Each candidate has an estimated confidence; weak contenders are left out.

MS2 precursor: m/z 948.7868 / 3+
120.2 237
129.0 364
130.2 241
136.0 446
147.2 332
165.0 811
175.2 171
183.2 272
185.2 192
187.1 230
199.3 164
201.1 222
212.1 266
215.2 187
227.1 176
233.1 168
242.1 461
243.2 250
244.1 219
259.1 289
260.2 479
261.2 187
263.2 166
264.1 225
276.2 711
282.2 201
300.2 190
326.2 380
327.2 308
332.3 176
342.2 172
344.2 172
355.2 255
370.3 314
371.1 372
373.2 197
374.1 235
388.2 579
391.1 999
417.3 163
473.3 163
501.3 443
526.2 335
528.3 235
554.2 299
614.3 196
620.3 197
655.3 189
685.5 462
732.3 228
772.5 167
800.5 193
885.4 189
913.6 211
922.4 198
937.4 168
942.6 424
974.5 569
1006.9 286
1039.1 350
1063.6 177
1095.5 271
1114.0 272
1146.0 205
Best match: M[Oxidation]QDYTLEGEEGRDMM[Oxidation]LLDALIQLK, probability 0.55; else M[Oxidation]QDYTLEGEEGRDM[Oxidation]MLLDALIQLK, probability 0.45
Too few site-determining ions to place the modification firmly.
Measured neutral mass: 2843.339 Da
Fragment matches (best match): [(147.2, "y1 +K"), (260.2, "y2 +L"), (388.2, "y3 +Q"), (501.3, "y4 +I"), (614.3, "y5 +L"), (685.5, "y6 +A"), (800.5, "y7 +D"), (913.6, "y8 +L"), (974.5, "y17^2"), (1039.1, "y18^2 +E"), (1095.5, "y19^2 +L"), (1146.0, "y20^2 +T"), (276.2, "b2 +M[Oxidation]Q"), (391.1, "b3 +D"), (554.2, "b4 +Y"), (655.3, "b5 +T"), (129.0, "y1-H2O"), (242.1, "y2-H2O"), (370.3, "y3-H2O"), (259.1, "b2-NH3"), (373.2, "b3-H2O"), (374.1, "b3-NH3"), (937.4, "b8-NH3"), (526.2, "y13^3 or a4"), (136.0, "Imm-Y")]

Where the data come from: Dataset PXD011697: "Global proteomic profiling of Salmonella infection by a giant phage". Sample from Salmonella phage SPN3US. Experimental condition: material: cells; medium: M9CA medium with glucose. The protein sample was treated with trypsin for digestion. Acquisition was done on Orbitrap Fusion Lumos. Fragment m/z values are accurate only to about 0.5.